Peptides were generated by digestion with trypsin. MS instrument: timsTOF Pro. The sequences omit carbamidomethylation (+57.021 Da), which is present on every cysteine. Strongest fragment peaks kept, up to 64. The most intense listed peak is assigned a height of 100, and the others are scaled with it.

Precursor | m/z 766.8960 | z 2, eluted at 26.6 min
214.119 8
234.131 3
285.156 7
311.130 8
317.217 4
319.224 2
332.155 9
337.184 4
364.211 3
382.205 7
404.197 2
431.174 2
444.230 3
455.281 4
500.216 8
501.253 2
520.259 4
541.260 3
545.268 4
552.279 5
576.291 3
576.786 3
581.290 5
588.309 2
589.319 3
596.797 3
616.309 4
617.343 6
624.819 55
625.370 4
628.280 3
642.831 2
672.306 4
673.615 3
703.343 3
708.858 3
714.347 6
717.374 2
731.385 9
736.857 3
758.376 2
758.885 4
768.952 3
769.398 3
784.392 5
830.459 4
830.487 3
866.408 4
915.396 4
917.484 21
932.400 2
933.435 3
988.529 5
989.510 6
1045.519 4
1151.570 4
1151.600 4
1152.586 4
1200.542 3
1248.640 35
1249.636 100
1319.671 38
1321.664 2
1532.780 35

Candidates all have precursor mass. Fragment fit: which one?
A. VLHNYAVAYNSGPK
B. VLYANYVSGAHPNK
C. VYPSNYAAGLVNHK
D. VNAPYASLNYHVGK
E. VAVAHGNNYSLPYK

Candidate D, VNAPYASLNYHVGK. Looking at matched b and y ions, we get 1 for A, 1 for B, 3 for C, 15 for D and 2 for E.

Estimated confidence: 0.99
Peaks accounted for:
b2: 214.119
b3: 285.156
b4: 382.205
b5: 545.268
y10^2: 576.291
b6: 616.309
y11^2: 624.819
b7: 703.343
y13-17^2: 708.858
y6: 717.374
prec-17^2: 758.376
y7: 830.459
y8: 917.484
y9: 988.529
y10: 1151.570
y11: 1248.640
y12: 1319.671
prec: 1532.780